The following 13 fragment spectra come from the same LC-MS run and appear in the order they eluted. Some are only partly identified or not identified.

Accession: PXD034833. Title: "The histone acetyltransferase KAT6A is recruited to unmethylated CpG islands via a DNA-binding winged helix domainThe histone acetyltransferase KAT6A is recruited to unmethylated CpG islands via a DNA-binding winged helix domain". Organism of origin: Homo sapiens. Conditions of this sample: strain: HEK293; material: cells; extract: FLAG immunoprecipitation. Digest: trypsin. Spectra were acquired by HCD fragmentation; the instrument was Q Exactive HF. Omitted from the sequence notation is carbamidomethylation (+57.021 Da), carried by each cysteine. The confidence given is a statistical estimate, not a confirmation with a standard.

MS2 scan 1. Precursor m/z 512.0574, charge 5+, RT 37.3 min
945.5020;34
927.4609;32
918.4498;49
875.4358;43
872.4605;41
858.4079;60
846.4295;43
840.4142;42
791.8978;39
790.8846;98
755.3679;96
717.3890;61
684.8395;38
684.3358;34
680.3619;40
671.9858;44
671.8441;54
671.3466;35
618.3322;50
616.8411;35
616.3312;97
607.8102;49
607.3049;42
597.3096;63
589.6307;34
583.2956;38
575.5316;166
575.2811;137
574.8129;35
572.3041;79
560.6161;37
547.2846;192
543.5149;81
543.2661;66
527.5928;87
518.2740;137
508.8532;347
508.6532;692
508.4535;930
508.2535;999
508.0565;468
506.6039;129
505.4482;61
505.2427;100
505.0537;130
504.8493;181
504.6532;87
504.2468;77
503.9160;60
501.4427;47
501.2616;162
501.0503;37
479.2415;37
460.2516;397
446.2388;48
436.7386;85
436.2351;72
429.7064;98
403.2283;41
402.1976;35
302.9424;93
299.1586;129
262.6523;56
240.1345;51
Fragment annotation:
403.2283 → y3
460.2516 → y4
597.3096 → y5
299.1586 → y5²⁺
684.3358 → y6
858.4079 → y8
429.7064 → y8²⁺
479.2415 → y9²⁺
671.9858 → y18³⁺
240.1345 → b2-NH3
262.6523 → b4-NH3²⁺
618.3322 → b10-NH3²⁺
755.3679 → b12-NH3²⁺
790.8846 → b13-NH3²⁺
840.4142 → b14-NH3²⁺
508.0565 → parent-H2O⁵⁺
508.2535 → parent-NH3⁵⁺
508.4535 → parent-NH3⁵⁺ iso1
508.6532 → parent-NH3⁵⁺ iso2
508.8532 → parent-NH3⁵⁺ iso3
Interpretation: QKQRPSEERICNAVSSSHGLDR isolated at M+2
Posterior probability: 0.85
Alternatives: n/a
Modifications: only the fixed ones
Theoretical neutral mass: 2553.2466 Da
Intensity explained: 59%
Organism: Homo sapiens

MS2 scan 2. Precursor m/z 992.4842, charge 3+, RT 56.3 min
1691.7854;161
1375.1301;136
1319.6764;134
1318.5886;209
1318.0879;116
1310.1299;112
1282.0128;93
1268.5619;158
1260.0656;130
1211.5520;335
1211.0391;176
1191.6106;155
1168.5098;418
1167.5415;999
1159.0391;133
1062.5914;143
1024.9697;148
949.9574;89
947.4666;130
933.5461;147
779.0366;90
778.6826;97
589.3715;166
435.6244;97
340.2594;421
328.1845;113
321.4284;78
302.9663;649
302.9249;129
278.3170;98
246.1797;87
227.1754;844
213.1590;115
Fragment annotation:
246.1797 → y2
933.5461 → y9
1062.5914 → y10
1191.6106 → y11
1319.6764 → y12
1691.7854 → y15
1024.9697 → y19²⁺
1167.5415 → y22²⁺
1211.0391 → y23²⁺
1268.5619 → y24²⁺
1318.0879 → y25²⁺
227.1754 → b2
340.2594 → b3
1159.0391 → y22-NH3²⁺
1260.0656 → y24-NH3²⁺
213.1590 → LV internal
328.1845 → LVD internal
1318.5886 → y25²⁺ iso1
Interpretation: ILLVDSPGMGNADDEQQEEGTSSKQVVK isolated at M+1
Posterior probability: 0.90
Alternatives: n/a
Modifications: none
Theoretical neutral mass: 2973.4237 Da
Intensity explained: 62%
Organism: Homo sapiens

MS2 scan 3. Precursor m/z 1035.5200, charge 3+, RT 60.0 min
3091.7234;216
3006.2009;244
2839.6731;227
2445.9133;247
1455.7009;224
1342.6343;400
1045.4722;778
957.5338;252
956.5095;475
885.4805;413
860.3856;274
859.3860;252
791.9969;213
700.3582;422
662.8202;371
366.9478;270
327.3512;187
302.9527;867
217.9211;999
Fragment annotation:
700.3582 → y7
885.4805 → y9
956.5095 → y10
859.3860 → b9
1045.4722 → b10
1342.6343 → b13
1455.7009 → b14
662.8202 → b13-H2O²⁺
860.3856 → b9 iso1
Interpretation: RVGAGDTSDWPTVLSESSTTVAGKPEKGNGV isolated at M+2
Posterior probability: 0.60
Alternatives: n/a

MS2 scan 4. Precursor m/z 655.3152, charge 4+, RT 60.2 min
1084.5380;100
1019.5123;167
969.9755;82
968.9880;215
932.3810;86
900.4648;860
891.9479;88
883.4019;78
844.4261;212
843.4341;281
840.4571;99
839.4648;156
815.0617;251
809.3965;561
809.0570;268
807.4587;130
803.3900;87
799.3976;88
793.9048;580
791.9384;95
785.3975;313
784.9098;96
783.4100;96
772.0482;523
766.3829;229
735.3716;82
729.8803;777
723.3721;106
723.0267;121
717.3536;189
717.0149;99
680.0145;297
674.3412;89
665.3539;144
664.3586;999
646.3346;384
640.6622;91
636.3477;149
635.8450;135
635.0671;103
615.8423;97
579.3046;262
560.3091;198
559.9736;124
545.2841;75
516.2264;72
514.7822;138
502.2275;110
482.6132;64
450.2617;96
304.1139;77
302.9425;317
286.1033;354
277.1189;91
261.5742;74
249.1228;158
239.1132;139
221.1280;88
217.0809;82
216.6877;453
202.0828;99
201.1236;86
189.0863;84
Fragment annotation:
450.2617 → y7²⁺
514.7822 → y8²⁺
579.3046 → y9²⁺
635.8450 → y10²⁺
664.3586 → y11²⁺
729.8803 → y12²⁺
793.9048 → y13²⁺
843.4341 → y14²⁺
900.4648 → y15²⁺
968.9880 → y16²⁺
646.3346 → y16³⁺
1019.5123 → y17²⁺
680.0145 → y17³⁺
723.0267 → y18³⁺
772.0482 → y19³⁺
304.1139 → b3
932.3810 → b8
516.2264 → b9²⁺
815.0617 → b21³⁺
783.4100 → y6-NH3
784.9098 → y13-H2O²⁺
785.3975 → y13-NH3²⁺
891.9479 → y15-NH3²⁺
286.1033 → b3-H2O
189.0863 → SE-CO internal
217.0809 → SE internal
239.1132 → TH internal
249.1228 → EF-CO internal
277.1189 → EF internal
636.3477 → y10²⁺ iso1
Interpretation: SSEFETHNVQMGLEEVQNINRR isolated at M+1
Posterior probability: 0.99
Alternatives: n/a
Modifications: none
Theoretical neutral mass: 2616.2351 Da
Intensity explained: 62%
Organism: Homo sapiens

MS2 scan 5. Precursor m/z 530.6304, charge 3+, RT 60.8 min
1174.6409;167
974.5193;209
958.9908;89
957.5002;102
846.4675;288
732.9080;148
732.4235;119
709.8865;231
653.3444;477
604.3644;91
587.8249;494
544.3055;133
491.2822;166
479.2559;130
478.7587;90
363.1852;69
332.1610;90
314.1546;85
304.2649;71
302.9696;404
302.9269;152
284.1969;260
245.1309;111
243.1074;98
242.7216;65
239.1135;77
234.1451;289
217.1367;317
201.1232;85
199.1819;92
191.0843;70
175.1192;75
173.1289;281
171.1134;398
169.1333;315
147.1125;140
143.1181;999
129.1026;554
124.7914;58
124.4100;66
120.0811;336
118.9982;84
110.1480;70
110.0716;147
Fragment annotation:
147.1125 → y1
234.1451 → y2
363.1852 → y3
491.2822 → y4
604.3644 → y5
732.4235 → y6
846.4675 → y7
974.5193 → y8
544.3055 → y9²⁺
1174.6409 → y10
587.8249 → y10²⁺
653.3444 → y11²⁺
709.8865 → y12²⁺
171.1134 → b2
284.1969 → b3
129.1026 → y1-H2O
957.5002 → y8-NH3
478.7587 → y8-H2O²⁺
479.2559 → y8-NH3²⁺
143.1181 → a2
173.1289 → SL-CO internal
201.1232 → SL internal
217.1367 → LM-CO internal
243.1074 → QN internal
245.1309 → LM internal
314.1546 → LMS-H2O internal
332.1610 → LMS internal
Interpretation: GLLMSLQNQLKESK isolated at M+1
Posterior probability: 0.99
Alternatives: n/a
Modifications: none
Theoretical neutral mass: 1587.8654 Da
Intensity explained: 74%
Organism: Homo sapiens

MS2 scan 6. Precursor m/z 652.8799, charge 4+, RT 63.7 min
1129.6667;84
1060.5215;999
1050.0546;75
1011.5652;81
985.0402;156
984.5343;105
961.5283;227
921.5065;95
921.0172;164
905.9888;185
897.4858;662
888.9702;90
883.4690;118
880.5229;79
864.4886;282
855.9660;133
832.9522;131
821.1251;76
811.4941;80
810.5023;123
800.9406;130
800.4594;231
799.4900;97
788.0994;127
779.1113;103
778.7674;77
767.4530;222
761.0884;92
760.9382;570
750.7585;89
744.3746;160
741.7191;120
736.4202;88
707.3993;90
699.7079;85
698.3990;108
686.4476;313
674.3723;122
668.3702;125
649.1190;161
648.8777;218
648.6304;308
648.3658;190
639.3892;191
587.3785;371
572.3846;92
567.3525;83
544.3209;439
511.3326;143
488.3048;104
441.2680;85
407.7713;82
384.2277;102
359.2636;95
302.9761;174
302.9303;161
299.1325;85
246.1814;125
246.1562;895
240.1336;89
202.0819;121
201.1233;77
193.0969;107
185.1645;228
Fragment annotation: none made
Interpretation: unassigned

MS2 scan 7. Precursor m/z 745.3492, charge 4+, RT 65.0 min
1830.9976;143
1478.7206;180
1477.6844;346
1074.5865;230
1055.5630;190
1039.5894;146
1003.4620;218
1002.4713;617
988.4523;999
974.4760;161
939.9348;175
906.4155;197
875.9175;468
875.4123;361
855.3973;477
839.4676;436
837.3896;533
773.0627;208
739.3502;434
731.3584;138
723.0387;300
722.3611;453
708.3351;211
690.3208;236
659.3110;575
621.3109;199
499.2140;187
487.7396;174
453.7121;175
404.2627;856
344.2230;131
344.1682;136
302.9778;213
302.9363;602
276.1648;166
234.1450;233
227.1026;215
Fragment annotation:
234.1450 → y2
1477.6844 → y12
739.3502 → y12²⁺
875.4123 → y15²⁺
939.9348 → y16²⁺
988.4523 → y17²⁺
659.3110 → y17³⁺
621.3109 → b6
708.3351 → b7
855.3973 → b8
1002.4713 → b9
690.3208 → b7-H2O
837.3896 → b8-H2O
974.4760 → a9
227.1026 → PE internal
499.2140 → PESGQ internal
875.9175 → y15²⁺ iso1
Interpretation: SEHGPISFFPESGQPECLKEMNLESK isolated at M+1
Posterior probability: 0.90
Alternatives: n/a
Modifications: only the fixed ones
Theoretical neutral mass: 2976.3634 Da
Intensity explained: 55%
Organism: Homo sapiens

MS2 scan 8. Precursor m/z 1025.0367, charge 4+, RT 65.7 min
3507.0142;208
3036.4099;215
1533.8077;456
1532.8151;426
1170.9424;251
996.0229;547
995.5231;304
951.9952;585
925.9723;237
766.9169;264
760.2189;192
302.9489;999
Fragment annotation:
1532.8151 → y14
766.9169 → y14²⁺
951.9952 → y18²⁺
995.5231 → y19²⁺
925.9723 → b15²⁺
996.0229 → y19²⁺ iso1
1533.8077 → y14 iso1
Interpretation: ALQQEQEIEQRLQQQAALSPTTAPAVSSVSKQETIMR isolated at M+2
Posterior probability: 0.60
Alternatives: n/a

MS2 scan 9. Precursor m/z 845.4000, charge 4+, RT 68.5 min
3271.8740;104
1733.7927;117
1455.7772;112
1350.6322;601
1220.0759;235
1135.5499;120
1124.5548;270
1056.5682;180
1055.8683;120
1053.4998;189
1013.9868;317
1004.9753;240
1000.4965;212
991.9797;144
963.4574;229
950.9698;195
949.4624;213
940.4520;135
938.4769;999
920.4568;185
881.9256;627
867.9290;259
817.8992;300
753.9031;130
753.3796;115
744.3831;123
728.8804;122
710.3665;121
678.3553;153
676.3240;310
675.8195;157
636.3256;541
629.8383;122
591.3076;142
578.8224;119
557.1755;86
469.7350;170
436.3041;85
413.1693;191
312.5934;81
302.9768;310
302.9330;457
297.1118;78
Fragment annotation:
678.3553 → y5
938.4769 → y7
469.7350 → y7²⁺
1053.4998 → y8
1124.5548 → y9
1350.6322 → y11
675.8195 → y11²⁺
578.8224 → b10²⁺
636.3256 → b11²⁺
753.3796 → b13²⁺
817.8992 → b14²⁺
881.9256 → b15²⁺
963.4574 → b16²⁺
1013.9868 → b17²⁺
676.3240 → b17³⁺
1220.0759 → b21²⁺
920.4568 → y7-H2O
744.3831 → b13-H2O²⁺
1004.9753 → b17-H2O²⁺
413.1693 → PEAD internal
Interpretation: RQPYGRDALVDFSEQYTPEADPYFIQDR isolated at M+2
Posterior probability: 0.90
Alternatives: n/a
Modifications: none
Theoretical neutral mass: 3375.5796 Da
Intensity explained: 62%
Organism: Homo sapiens

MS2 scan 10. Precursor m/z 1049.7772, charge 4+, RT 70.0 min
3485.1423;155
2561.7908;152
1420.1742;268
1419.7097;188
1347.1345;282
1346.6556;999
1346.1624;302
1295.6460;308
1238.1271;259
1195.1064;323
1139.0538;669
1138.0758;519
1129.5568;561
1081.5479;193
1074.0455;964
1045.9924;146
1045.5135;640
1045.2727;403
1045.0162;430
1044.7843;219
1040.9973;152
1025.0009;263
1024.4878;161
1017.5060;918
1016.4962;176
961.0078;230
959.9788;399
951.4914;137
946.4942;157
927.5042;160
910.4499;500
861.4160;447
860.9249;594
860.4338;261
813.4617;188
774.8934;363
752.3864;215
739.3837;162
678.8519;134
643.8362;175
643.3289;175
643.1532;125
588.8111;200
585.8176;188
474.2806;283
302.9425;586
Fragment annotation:
588.8111 → y9²⁺
774.8934 → y13²⁺
860.9249 → y15²⁺
910.4499 → y16²⁺
959.9788 → y17²⁺
1017.5060 → y18²⁺
1074.0455 → y19²⁺
1138.0758 → y20²⁺
1238.1271 → y22²⁺
1295.6460 → y23²⁺
1346.1624 → y24²⁺
1419.7097 → y25²⁺
474.2806 → b4
813.4617 → b7
927.5042 → b8
585.8176 → b10²⁺
643.3289 → b11²⁺
678.8519 → b12²⁺
752.3864 → b13²⁺
860.4338 → b15²⁺
951.4914 → b17-H2O²⁺
1129.5568 → b20-H2O²⁺
1044.7843 → parent-H2O⁴⁺
1045.0162 → parent-NH3⁴⁺
643.8362 → b11²⁺ iso1
1045.2727 → parent-NH3⁴⁺ iso1
1346.6556 → y24²⁺ iso1
Interpretation: GLFRPIENKDDAFTDSLQLDVVGDSAVDEFEKQRPSR isolated at M+2
Posterior probability: 0.85
Alternatives: GLFRPIENKDDAFTDSLQ[+0.9840]LDVVGDSAVDEFEKQRPSR isolated at M+1 (confidence 0.05)
Deamidation and a 13C precursor both add about 1 Da.
Modifications: none
Theoretical neutral mass: 4193.0665 Da
Intensity explained: 66%
Organism: Homo sapiens

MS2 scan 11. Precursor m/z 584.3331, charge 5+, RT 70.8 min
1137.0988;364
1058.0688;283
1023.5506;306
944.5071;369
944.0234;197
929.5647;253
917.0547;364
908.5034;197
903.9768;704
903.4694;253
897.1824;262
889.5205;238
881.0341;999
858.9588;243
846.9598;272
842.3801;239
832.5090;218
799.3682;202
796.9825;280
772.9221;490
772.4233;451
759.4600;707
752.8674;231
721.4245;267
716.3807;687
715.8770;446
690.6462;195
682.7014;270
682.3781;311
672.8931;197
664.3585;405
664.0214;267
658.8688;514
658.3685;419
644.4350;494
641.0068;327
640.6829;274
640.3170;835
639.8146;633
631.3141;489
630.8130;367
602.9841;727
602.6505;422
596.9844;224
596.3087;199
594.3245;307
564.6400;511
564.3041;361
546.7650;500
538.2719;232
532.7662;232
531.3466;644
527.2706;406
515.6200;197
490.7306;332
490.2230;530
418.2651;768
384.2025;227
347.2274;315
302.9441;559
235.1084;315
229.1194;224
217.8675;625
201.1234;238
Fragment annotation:
347.2274 → y3
418.2651 → y4
531.3466 → y5
644.4350 → y6
759.4600 → y7
929.5647 → y9
796.9825 → y15²⁺
832.5090 → y16²⁺
881.0341 → y17²⁺
682.3781 → b20³⁺
1137.0988 → b22²⁺
201.1234 → y4-NH3²⁺
384.2025 → HVF internal
Interpretation: SAASEQHVFKAPAPRPSLLGLDLLASLK isolated at M+1
Posterior probability: 0.90
Alternatives: n/a
Modifications: none
Theoretical neutral mass: 2915.6233 Da
Intensity explained: 24%
Organism: Homo sapiens

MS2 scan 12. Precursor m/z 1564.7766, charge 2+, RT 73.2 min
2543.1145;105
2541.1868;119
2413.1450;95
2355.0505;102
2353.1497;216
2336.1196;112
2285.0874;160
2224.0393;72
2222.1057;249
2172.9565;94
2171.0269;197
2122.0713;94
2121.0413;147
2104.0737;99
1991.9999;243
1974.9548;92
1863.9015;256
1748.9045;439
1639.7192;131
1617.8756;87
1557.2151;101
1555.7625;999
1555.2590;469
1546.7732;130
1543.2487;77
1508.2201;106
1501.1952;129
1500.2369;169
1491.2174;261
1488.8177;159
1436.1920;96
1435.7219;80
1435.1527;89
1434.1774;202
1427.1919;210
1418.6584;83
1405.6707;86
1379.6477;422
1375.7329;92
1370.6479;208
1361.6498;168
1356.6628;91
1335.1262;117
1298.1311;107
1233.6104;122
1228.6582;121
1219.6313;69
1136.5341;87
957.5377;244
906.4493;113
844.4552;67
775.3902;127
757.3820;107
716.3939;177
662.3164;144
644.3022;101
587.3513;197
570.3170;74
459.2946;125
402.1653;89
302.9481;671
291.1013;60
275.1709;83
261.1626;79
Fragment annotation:
275.1709 → y2
459.2946 → y4
587.3513 → y5
716.3939 → y6
844.4552 → y7
957.5377 → y8
1228.6582 → y10
1375.7329 → y11
1488.8177 → y12
1617.8756 → y13
1748.9045 → y14
1863.9015 → y15
1991.9999 → y16
2121.0413 → y17
2222.1057 → y18
2353.1497 → y19
1233.6104 → y20²⁺
1298.1311 → y21²⁺
1405.6707 → y23²⁺
1434.1774 → y24²⁺
261.1626 → b2
662.3164 → b6
775.3902 → b7
906.4493 → b8
1136.5341 → b10
1379.6477 → b12
1639.7192 → b14
2171.0269 → b18
2541.1868 → b21
1335.1262 → b22²⁺
1370.6479 → b23²⁺
1427.1919 → b24²⁺
1491.2174 → b25²⁺
570.3170 → y5-NH3
2104.0737 → y17-NH3
2336.1196 → y19-NH3
644.3022 → b6-H2O
757.3820 → b7-H2O
1361.6498 → b12-H2O
1418.6584 → b24-NH3²⁺
1555.2590 → parent-H2O²⁺
1555.7625 → parent-NH3²⁺
Interpretation: LFGSQEIMTEKDMELFRDIQEQALQK isolated at M+1
Posterior probability: 0.99
Alternatives: n/a
Modifications: none
Theoretical neutral mass: 3126.5366 Da
Intensity explained: 74%
Organism: Homo sapiens

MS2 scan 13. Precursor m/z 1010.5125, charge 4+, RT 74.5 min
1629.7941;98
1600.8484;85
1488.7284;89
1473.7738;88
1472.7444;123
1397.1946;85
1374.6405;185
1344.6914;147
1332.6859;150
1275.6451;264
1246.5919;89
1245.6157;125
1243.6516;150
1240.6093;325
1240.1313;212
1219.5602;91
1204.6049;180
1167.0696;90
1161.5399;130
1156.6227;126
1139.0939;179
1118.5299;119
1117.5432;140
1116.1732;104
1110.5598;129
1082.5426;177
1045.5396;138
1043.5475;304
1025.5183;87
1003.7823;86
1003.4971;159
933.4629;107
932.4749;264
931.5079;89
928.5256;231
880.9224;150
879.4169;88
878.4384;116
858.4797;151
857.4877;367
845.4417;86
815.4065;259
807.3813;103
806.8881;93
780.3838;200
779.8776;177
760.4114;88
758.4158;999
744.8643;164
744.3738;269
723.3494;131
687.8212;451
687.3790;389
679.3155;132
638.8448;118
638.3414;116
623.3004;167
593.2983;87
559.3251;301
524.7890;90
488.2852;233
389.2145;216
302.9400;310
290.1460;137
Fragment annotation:
290.1460 → y2
389.2145 → y3
488.2852 → y4
559.3251 → y5
687.3790 → y6
758.4158 → y7
857.4877 → y8
928.5256 → y9
1043.5475 → y10
1156.6227 → y11
1243.6516 → y12
1344.6914 → y13
1472.7444 → y14
1600.8484 → y15
1082.5426 → y20²⁺
1139.0939 → y21²⁺
1204.6049 → y22²⁺
1240.1313 → y23²⁺
1275.6451 → y24²⁺
593.2983 → b6
932.4749 → b10
1003.4971 → b11
1117.5432 → b12
1245.6157 → b13
623.3004 → b13²⁺
1374.6405 → b14
687.8212 → b14²⁺
744.3738 → b15²⁺
779.8776 → b16²⁺
1629.7941 → b17
815.4065 → b17²⁺
880.9224 → b18²⁺
1025.5183 → y10-H2O
679.3155 → b14-NH3²⁺
806.8881 → b17-NH3²⁺
1488.7284 → b29-H2O²⁺
780.3838 → b16²⁺ iso1
Interpretation: ALEAAHGPGQANQEIAAMIDTEFAKQTSLDAVAQAVVDR isolated at M+2
Posterior probability: 0.99
Alternatives: n/a
Modifications: none
Theoretical neutral mass: 4035.9960 Da
Intensity explained: 70%
Organism: Homo sapiens